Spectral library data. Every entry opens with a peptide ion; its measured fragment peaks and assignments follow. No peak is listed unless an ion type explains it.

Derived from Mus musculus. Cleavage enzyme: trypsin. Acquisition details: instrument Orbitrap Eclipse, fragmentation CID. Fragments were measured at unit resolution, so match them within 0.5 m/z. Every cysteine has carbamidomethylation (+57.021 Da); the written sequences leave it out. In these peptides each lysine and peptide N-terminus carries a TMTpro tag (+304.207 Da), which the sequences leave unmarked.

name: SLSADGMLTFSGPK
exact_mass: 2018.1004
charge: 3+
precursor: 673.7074
masses: [420.26, 471.05, 483.94, 540.30, 548.49, 549.60, 564.45, 582.16, 591.15, 605.49, 606.54, 692.50, 707.88, 727.38, 736.68, 839.62, 840.48, 940.62, 966.51, 967.54, 1079.60]
heights: [5, 4, 11, 8, 100, 25, 7, 41, 52, 61, 16, 46, 33, 32, 10, 10, 6, 4, 9, 5, 8]
label: ["y(5)(2+)", "y(6)(2+)", "b(7)(2+)", "b(8)(2+)", "y(2)", "y(2)+i", "a(3)", "b(9)-H2O(2+)", "b(9)(2+)", "y(3)", "y(3)+i", "y(4)", "b(11)(2+)", "b(12)-H2O(2+)", "b(12)(2+)", "y(5)", "y(5)+i", "y(6)", "b(7)", "b(7)+i", "b(8)"]
How sure: very strong

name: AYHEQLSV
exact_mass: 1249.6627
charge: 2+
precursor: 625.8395
masses: [403.31, 446.23, 467.30, 523.84, 539.44, 558.40, 567.42, 617.17, 676.47, 695.36, 805.50, 933.51]
heights: [9, 2, 87, 100, 3, 43, 50, 27, 11, 3, 14, 3]
label: ["b(4)(2+)", "y(4)", "b(5)(2+)", "b(6)(2+)", "b(2)", "b(7)-H2O(2+) or y(5)-NH3", "b(7)(2+)", "parent-H2O(2+)", "b(3)", "y(6)-NH3", "b(4)", "b(5)"]
How sure: very strong

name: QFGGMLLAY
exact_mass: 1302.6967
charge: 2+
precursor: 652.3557
masses: [253.07, 366.19, 643.47, 825.45, 938.57, 1051.59]
heights: [23, 20, 29, 42, 100, 53]
label: ["y(2)", "y(3)", "parent-H2O(2+)", "b(5)", "b(6)", "b(7)"]
How sure: very strong